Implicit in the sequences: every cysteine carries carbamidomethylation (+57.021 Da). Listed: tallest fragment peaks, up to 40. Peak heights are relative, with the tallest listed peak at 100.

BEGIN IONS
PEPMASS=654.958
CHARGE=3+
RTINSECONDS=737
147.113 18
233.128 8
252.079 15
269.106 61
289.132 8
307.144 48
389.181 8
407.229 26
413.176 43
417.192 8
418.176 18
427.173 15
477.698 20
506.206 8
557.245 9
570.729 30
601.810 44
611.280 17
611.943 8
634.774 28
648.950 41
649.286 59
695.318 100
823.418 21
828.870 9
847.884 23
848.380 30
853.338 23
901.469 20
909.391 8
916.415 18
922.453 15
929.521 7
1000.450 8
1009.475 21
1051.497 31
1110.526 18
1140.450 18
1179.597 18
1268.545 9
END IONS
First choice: MHMRCHTGEKPYQCK
Assignment confidence: 99%
PTMs: only the fixed ones; Molecular formula: C80H127N27O23S4; Explained intensity: 72%; Backbone bonds with an ion: 9 of 14; Protein: Zinc finger and BTB domain-containing protein 38 (ZBTB38, Q8NAP3); Taxon: Homo sapiens; Neutral mass: 1961.852 Da; Stretches of unproven order: M3-H6, P11-Q13
Peak identities:
147.11 → y1
307.14 → y2
695.32 → y5
823.42 → y6
1009.48 → y8
1110.53 → y9
847.88 → y13^2+
916.42 → y14^2+
611.28 → y14^3+
269.11 → b2
853.34 → b6
427.17 → b6^2+
477.70 → b7^2+
506.21 → b8^2+
1140.45 → b9
570.73 → b9^2+
1268.55 → b10
634.77 → b10^2+
828.87 → b13^2+
289.13 → y2-H2O
417.19 → y3-H2O
418.18 → y3-NH3
648.95 → p-H2O^3+
649.29 → p-NH3^3+
389.18 → internal PYQ
848.38 → y13^2+ 13C

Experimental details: The origin of the sample is Homo sapiens. Sample conditions: strain: U2OS; treatment: untreated; time: 0 h; extract: His10-SUMO-2 conjugate purification (denaturing). Enzyme: trypsin. Fragmentation was carried out by HCD.